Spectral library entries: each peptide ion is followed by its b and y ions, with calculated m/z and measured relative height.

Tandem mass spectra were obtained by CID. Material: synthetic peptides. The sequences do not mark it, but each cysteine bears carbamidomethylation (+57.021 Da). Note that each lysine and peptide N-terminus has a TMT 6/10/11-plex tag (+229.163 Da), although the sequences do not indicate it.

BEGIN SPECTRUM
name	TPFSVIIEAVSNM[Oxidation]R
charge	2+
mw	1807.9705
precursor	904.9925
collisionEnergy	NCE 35
331.218 [75] b1
693.335 [25] y6
761.440 [50] b5
874.524 [75] b6
987.608 [25] b7
1048.546 [25] y9
1116.650 [50] b8
1478.767 [100] y13
END SPECTRUM

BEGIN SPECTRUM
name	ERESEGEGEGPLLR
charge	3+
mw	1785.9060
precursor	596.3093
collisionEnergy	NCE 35
175.119 [8] y1
249.674 [1] y4++
258.161 [5] b2++
278.184 [1] y5++
288.203 [5] y2
322.682 [7] b3++
359.213 [5] b1
366.198 [7] b4++
401.287 [4] y3
430.719 [30] b5++
459.230 [11] b6++
498.340 [18] y4
515.314 [3] b2
523.751 [37] b7++
528.770 [1] y10++
552.262 [18] b8++
555.361 [69] y5
572.286 [2] y11++
616.783 [69] b9++
636.807 [7] y12++
644.357 [3] b3
645.294 [40] b10++
684.404 [10] y6
693.820 [32] b11++
714.857 [14] y13++
731.389 [2] b4
741.425 [53] y7
750.362 [100] b12++
806.904 [42] b13++
860.431 [2] b5
870.468 [5] y8
917.453 [1] b6
927.489 [21] y9
1046.495 [2] b7
1056.532 [2] y10
1103.517 [1] b8
1143.564 [4] y11
1232.559 [2] b9
1272.607 [2] y12
1289.581 [2] b10
END SPECTRUM

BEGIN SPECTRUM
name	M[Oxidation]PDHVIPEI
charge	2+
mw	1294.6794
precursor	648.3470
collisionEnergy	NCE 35
358.197 [66] y3
363.676 [3] b4++
377.206 [2] b1
413.210 [9] b5++
469.752 [11] b6++
471.281 [9] y4
518.278 [3] b7++
570.350 [2] y5
582.800 [20] b8++
589.285 [2] b3
726.344 [2] b4
825.413 [8] b5
919.488 [1] y8
938.497 [100] b6
END SPECTRUM